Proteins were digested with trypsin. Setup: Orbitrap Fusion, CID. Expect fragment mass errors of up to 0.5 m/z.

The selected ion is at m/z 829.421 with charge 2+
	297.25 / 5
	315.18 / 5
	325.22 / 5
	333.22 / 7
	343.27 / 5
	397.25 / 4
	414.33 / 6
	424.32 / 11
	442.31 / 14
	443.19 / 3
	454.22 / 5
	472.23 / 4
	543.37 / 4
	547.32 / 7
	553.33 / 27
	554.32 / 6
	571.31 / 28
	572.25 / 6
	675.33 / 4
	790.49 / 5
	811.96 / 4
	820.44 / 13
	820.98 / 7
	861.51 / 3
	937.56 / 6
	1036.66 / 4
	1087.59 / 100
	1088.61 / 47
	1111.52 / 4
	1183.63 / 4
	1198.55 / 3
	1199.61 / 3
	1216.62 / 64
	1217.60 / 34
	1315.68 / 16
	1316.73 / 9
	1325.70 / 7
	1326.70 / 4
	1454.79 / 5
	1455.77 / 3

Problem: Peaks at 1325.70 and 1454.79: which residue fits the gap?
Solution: The step is 129.09; glutamate (E) has residue mass 129.04 and matches it.

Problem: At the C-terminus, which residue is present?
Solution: Lysine, written K.

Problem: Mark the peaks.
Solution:
ion	m/z
y3 +EGK	333.22
y5 +TI	547.32
y6 +Q	675.33
y7 +W	861.51
y9 +PE	1087.59
y10 +E	1216.62
y11 +V	1315.68
b4	343.27
b5 +V	442.31
b6 +E	571.31
b10	1111.52
b12 +TI	1325.70
b13 +E	1454.79
y10-H2O	1198.55
y10-NH3	1199.61
b4-H2O	325.22
b5-H2O	424.32
b6-H2O	553.33
a5	414.33
a6	543.37
precursor-H2O++	820.44
b5 iso1	443.19
b6 iso1	572.25
y9 iso1	1088.61
y10 iso1	1217.60
y11 iso1	1316.73
b12 iso1	1326.70
b13 iso1	1455.77

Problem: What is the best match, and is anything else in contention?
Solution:
1. AGTLVEPEWQTIEGK (prob. 99%)

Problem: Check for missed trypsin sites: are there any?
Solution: Missed sites: 0.

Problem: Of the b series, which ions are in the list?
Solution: b4, b5, b6, b10, b12 and b13.

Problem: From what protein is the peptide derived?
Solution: Uncharacterized protein (AB1Y20_017598, A0AB34JKP4), residues 85 to 99.

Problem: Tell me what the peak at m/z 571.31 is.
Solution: The signal at m/z 571.31 is annotated b6: the first 6 residues (AGTLVE), charge 1+.